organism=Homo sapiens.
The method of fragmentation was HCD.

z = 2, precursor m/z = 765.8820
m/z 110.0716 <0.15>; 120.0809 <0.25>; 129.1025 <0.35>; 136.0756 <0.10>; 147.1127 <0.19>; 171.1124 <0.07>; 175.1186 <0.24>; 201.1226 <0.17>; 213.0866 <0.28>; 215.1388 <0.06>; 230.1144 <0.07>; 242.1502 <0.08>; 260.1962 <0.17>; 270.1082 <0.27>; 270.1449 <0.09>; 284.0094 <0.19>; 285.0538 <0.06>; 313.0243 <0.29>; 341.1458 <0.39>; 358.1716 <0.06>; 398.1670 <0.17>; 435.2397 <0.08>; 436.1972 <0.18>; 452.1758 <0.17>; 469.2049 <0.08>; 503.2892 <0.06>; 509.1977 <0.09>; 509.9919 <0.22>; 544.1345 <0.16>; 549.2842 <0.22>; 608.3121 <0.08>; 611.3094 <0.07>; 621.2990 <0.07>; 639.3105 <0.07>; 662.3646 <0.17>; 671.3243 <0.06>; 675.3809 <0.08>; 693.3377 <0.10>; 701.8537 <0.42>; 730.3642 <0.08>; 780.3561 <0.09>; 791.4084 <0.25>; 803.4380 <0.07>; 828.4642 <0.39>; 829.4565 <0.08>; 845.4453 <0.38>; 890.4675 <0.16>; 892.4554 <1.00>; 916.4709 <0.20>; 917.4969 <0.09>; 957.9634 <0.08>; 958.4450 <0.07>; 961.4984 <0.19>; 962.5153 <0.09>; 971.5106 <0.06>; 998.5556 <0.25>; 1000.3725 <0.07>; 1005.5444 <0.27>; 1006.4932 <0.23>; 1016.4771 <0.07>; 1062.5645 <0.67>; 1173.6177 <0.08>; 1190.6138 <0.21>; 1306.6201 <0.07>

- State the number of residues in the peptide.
  The peptide is 14 residues long.

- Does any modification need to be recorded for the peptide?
  Yes: oxidation on M12.

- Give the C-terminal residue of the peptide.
  Arginine [R].

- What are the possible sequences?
  AGPDQGITEILM[+15.9949]NR
How sure: 99%

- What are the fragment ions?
  171.1124 -> int GI, 175.1186 -> y1, 213.0866 -> int PD, 215.1388 -> int IT, 270.1082 -> int GPD, 341.1458 -> b4, 398.1670 -> int GPDQ, 436.1972 -> y3, 452.1758 -> b5-NH3, 469.2049 -> b5, 509.1977 -> b6-NH3, 549.2842 -> y4, 621.2990 -> b7-H2O, 639.3105 -> b7, 662.3646 -> y5, 693.3377 -> y12-NH3²⁺, 701.8537 -> y12²⁺, 730.3642 -> y13²⁺, 791.4084 -> y6, 892.4554 -> y7, 1005.5444 -> y8, 1062.5645 -> y9, 1190.6138 -> y10

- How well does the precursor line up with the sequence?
  The mass error is -0.9 ppm, as the calculated m/z is 765.8827.

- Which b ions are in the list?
  b4, b5 and b7.

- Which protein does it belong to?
  Enoyl-CoA hydratase domain-containing protein 2, mitochondrial (ECHDC2, Q86YB7), residues 36 to 49.

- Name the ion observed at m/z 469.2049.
  m/z: 469.2049 | Ion: b5 | Description: the first 5 residues (AGPDQ), charge 1+